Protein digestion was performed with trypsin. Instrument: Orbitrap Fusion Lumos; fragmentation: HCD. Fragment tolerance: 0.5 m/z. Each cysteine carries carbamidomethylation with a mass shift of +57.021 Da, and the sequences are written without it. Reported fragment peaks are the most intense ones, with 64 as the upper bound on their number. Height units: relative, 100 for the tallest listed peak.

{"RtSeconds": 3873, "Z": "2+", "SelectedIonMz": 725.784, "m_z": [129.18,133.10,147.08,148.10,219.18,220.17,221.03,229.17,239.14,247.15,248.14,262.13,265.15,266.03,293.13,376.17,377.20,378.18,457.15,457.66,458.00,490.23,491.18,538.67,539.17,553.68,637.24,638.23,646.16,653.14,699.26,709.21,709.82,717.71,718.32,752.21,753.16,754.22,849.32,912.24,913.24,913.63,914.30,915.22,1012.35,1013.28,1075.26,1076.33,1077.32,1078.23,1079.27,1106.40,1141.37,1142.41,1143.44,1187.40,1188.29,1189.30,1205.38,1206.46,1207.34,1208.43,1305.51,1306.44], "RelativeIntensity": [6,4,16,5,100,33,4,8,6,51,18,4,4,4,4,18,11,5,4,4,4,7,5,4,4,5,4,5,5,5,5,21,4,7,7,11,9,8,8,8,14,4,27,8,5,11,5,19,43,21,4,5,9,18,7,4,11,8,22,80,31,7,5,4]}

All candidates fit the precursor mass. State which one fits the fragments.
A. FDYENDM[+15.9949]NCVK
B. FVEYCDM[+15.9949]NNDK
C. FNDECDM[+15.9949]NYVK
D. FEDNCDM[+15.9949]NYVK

Chosen: B (FVEYCDM[+15.9949]NNDK). A count of matched b and y ions gives 3 for A, 14 for B, 5 for C and 2 for D.

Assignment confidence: 0.99
Assigned peaks: y1 147.08; y2 262.13; y4 490.23; y5 637.24; y6 752.21; y7 912.24; b2 247.15; b4 539.17; b5 699.26; y9-NH3 1187.40; b2-H2O 229.17; a2 219.18; y3 or b3 376.17